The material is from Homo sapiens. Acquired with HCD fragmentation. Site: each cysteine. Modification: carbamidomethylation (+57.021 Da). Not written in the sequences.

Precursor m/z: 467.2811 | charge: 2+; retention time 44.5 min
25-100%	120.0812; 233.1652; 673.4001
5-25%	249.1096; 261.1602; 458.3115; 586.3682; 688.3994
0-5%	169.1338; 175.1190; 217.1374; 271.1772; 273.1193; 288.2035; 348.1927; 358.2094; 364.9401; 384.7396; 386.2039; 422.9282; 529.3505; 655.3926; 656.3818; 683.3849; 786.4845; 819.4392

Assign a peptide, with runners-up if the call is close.
FISGAGILR, probability 99%

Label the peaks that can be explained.
175.1190 is y1, 288.2035 is y2, 458.3115 is y4, 529.3505 is y5, 586.3682 is y6, 673.4001 is y7, 786.4845 is y8, 261.1602 is b2, 348.1927 is b3, 271.1772 is y2-NH3, 655.3926 is y7-H2O, 384.7396 is y8-H2O++, 233.1652 is a2, 273.1193 is int. SGAG, 120.0812 is imm. F

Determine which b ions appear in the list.
b2 and b3.